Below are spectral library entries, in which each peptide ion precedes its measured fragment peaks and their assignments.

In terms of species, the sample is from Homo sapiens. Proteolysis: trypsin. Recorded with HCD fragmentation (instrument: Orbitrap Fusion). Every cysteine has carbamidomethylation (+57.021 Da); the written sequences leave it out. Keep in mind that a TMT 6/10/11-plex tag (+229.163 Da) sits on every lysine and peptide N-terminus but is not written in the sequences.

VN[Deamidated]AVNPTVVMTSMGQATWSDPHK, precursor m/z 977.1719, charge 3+
104.0523 [3] "immonium M"
120.0802 [3]
173.4581 [37]
181.0971 [5]
230.1702 [15] "intact tag"
248.1808 [9]
257.1705 [4] "y2++"
295.1394 [4]
305.6970 [13] "y3++"
314.1520 [3]
329.2381 [4] "b1+"
376.2753 [21] "y1+"
444.2655 [29] "b2+"
454.7554 [25]
463.7606 [9]
499.7648 [4] "y6++"
504.2898 [44]
505.2786 [4]
513.2988 [9]
513.3352 [9] "y2+"
515.3014 [6] "b3+"
550.2903 [4] "y7++"
562.8293 [14]
585.8079 [3] "y8++"
609.3856 [5]
610.3875 [100] "y3+"
614.3708 [13] "b4+"
635.8599 [3]
678.8668 [3]
690.4052 [3]
713.3867 [3]
725.4207 [5] "y4+"
727.4163 [3]
728.4144 [36] "b5+"
795.9553 [4]
812.4478 [18] "y5+"
831.4739 [6]
884.9617 [3]
885.4649 [3]
888.0125 [5]
908.5043 [10] "b7-H2O+"
926.5167 [13] "b7+"
962.5247 [3]
970.0162 [4]
998.5206 [16] "y6+"
1007.5685 [6] "b8-H2O+"
1009.5479 [11]
1020.0501 [4]
1025.5839 [32] "b8+"
1028.5197 [3]
1099.5729 [17] "y7+"
1124.6520 [23] "b9+"
1156.6130 [4]
1170.6086 [13] "y8+"
1247.6418 [3]
1255.6902 [8] "b10+"
1298.6677 [3] "y9+"
1355.6871 [15] "y10+"
1379.8025 [4]
1443.7747 [3] "b12+"
1486.7380 [3] "y11+"
1573.7600 [7] "y12+"
1674.8265 [7]
1805.8602 [3] "y14+"
Estimated confidence: 99%

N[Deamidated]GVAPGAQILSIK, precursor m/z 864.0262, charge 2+
173.1496 [4]
173.4541 [15]
173.4636 [10]
230.1703 [51] "intact tag"
248.1807 [10]
273.2123 [3]
345.1970 [19] "b1+"
354.1772 [11] "int PGAQ"
375.2723 [4]
376.2756 [50] "y1+"
402.2184 [18] "b2+"
467.2610 [5] "int PGAQI"
473.2923 [26] "a3+"
489.3600 [19] "y2+"
501.2872 [66] "b3+"
544.3303 [13] "a4+"
572.3245 [100] "b4+"
576.3925 [36] "y3+"
578.3663 [7] "y9++"
580.3451 [5] "int PGAQIL"
613.8879 [3] "y10++"
669.3774 [4] "b5+"
689.4758 [26] "y4+"
714.4728 [11]
726.4011 [6] "b6+"
769.4412 [4] "a7+"
797.4346 [11] "b7+"
802.5623 [13] "y5+"
831.9617 [6]
832.4615 [34]
832.9622 [38]
833.4536 [4]
837.1317 [4]
842.4724 [8]
842.8073 [27]
843.1418 [23]
855.0256 [11] "precursor-H2O++"
855.5264 [16] "precursor-H2O++ iso1"
861.5380 [4]
925.4955 [25] "b8+"
930.6137 [9] "y6+"
986.0654 [5]
1001.6592 [7] "y7+"
1020.5593 [6] "b9-H2O+"
1038.5824 [15] "b9+"
1058.6871 [6] "y8+"
1151.6616 [16] "b10+"
1155.7306 [86] "y9+"
1184.6431 [5]
1220.6852 [6] "b11-H2O+"
1226.7666 [30] "y10+"
1238.6957 [12] "b11+"
1264.6775 [5]
1288.6392 [3]
1333.7670 [5] "b12-H2O+"
1334.7712 [5] "b12-H2O+ iso1"
1351.7811 [6] "b12+"
1382.8582 [11] "y12+"
1497.8890 [6]
1506.7783 [4]
1568.9216 [11]
1569.9224 [24]
1571.9349 [28]
1572.9325 [31]
Estimated confidence: 99%

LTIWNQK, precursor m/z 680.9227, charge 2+
110.0710 [8]
120.0805 [10]
173.1492 [8]
173.4560 [33]
173.4655 [6]
175.1185 [14]
176.1595 [6]
229.1661 [5]
230.1700 [100] "intact tag"
248.1805 [8]
288.2029 [47]
315.2586 [20] "a1+"
343.2535 [40] "b1+"
349.2435 [7]
376.2750 [36] "y1+"
377.2387 [19]
400.2771 [6]
444.3012 [32] "b2+"
463.3079 [8]
474.2663 [7]
477.3229 [6]
490.3209 [7]
504.3340 [19] "y2+"
529.3911 [7] "a3+"
557.3854 [32] "b3+"
592.3509 [7]
603.4056 [16]
618.3776 [38] "y3+"
658.4044 [4]
658.8630 [6]
658.9135 [6]
659.4111 [7]
663.3907 [6]
671.8591 [7]
671.9197 [11] "precursor-H2O++"
672.4161 [25]
675.3346 [6]
693.4016 [9]
697.3132 [5]
743.4658 [16] "b4+"
764.3108 [5]
779.4139 [10]
800.3426 [5]
804.4569 [56] "y4+"
850.4532 [12]
857.5077 [16] "b5+"
887.4827 [9]
917.5435 [20] "y5+"
960.3621 [9]
963.5393 [8]
984.5115 [21]
985.5629 [10] "b6+"
1003.5749 [10]
1018.5877 [50] "y6+"
1073.5481 [18]
1131.6859 [14]
1186.6904 [8]
1187.6863 [9]
1189.6958 [8]
1201.7589 [5]
1202.7347 [22]
1203.7188 [60]
1205.7266 [56]
1206.7251 [67]
Estimated confidence: 99%